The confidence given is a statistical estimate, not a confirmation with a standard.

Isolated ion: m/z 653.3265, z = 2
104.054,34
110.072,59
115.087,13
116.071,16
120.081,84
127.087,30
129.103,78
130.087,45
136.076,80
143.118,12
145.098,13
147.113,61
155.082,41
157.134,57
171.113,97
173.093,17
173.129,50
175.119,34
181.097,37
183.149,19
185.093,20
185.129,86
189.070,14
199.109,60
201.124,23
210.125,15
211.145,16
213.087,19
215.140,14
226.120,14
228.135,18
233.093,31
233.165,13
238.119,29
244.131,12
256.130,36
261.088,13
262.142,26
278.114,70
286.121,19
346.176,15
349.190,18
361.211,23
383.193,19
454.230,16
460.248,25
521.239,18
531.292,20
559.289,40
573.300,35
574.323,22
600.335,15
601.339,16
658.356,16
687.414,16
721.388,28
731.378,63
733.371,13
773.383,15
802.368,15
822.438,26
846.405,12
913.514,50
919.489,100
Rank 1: MGPTPTFNVVDK
Confidence: firm
Modifications: none
Elemental formula: C58H92N14O18S
Calculated monoisotopic mass: 1304.6435 Da
Mass error: -3.8 ppm
Matched intensity: 36%
Bond coverage: 9 of 11
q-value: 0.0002
Taxon: Neurospora crassa
Observed mass: 1304.638 Da
Order not fixed by the main ion series: M1-G2, N8-V9
Peak annotations:
104.054,34 [immonium M]
110.072,59 [?]
115.087,13 [?]
116.071,16 [?]
120.081,84 [immonium F]
127.087,30 [?]
129.103,78 [y(1)-H2O+]
130.087,45 [y(1)-NH3+]
136.076,80 [?]
143.118,12 [?]
145.098,13 [?]
147.113,61 [y(1)+]
155.082,41 [?]
157.134,57 [?]
171.113,97 [?]
173.093,17 [?]
173.129,50 [?]
175.119,34 [?]
181.097,37 [?]
183.149,19 [?]
185.093,20 [?]
185.129,86 [?]
189.070,14 [b(2)+]
199.109,60 [?]
201.124,23 [?]
210.125,15 [?]
211.145,16 [?]
213.087,19 [?]
215.140,14 [?]
226.120,14 [?]
228.135,18 [?]
233.093,31 [?]
233.165,13 [?]
238.119,29 [GPT-H2O internal]
244.131,12 [y(2)-H2O+]
256.130,36 [GPT internal]
261.088,13 [?]
262.142,26 [y(2)+]
278.114,70 [?]
286.121,19 [b(3)+]
346.176,15 [PTF internal]
349.190,18 [?]
361.211,23 [y(3)+]
383.193,19 [?]
454.230,16 [?]
460.248,25 [y(8)++]
521.239,18 [?]
531.292,20 [?]
559.289,40 [y(10)++]
573.300,35 [?]
574.323,22 [y(5)+]
600.335,15 [?]
601.339,16 [?]
658.356,16 [PTFNVV internal]
687.414,16 [?]
721.388,28 [y(6)+]
731.378,63 [?]
733.371,13 [?]
773.383,15 [?]
802.368,15 [?]
822.438,26 [y(7)+]
846.405,12 [?]
913.514,50 [?]
919.489,100 [y(8)+]

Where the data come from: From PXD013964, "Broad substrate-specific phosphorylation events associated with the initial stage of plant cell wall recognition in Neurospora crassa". Origin (species): Neurospora crassa. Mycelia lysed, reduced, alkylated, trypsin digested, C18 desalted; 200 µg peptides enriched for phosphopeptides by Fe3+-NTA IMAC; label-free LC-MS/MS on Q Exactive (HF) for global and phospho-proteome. Sample conditions: strain: FGSC 2489; genotype: wild type; medium: Vogel's salts, pre-grown on 2% sucrose; treatment: cellobiose; dose: 0.5%; time: 2 minute. Proteins were subjected to digestion with trypsin.